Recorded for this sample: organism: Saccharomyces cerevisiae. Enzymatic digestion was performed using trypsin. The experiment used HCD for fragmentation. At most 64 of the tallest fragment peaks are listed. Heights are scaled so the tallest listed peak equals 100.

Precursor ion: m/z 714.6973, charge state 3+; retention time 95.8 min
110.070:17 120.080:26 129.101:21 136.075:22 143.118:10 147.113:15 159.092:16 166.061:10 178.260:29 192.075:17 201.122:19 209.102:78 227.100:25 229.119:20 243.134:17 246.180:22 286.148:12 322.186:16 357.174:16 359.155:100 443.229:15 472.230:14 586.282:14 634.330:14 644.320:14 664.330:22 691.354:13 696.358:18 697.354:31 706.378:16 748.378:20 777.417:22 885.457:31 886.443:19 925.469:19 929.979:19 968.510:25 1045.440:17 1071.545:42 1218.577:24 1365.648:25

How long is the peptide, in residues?
Residues: 18.

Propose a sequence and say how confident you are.
AHLENVIFFWHNDSSVVK
Probability: 0.99

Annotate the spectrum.
m/z 110.070: imm(H)
m/z 120.080: imm(F)
m/z 129.101: y1-H2O
m/z 147.113: y1
m/z 159.092: imm(W)
m/z 209.102: b2
m/z 243.134: int LE
m/z 246.180: y2
m/z 322.186: b3
m/z 357.174: int LEN
m/z 443.229: y8^2
m/z 634.330: y6
m/z 664.330: b6
m/z 748.378: y7
m/z 777.417: b7
m/z 885.457: y8
m/z 1071.545: b9
m/z 1218.577: y10
m/z 1365.648: y11

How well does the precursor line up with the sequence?
Referenced to the computed m/z of 714.6971, the error is +0.3 ppm.

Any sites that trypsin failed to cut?
Count: 0.

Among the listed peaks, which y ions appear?
y1, y2, y6, y7, y8, y10 and y11.

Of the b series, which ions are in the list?
b2, b3, b6, b7 and b9.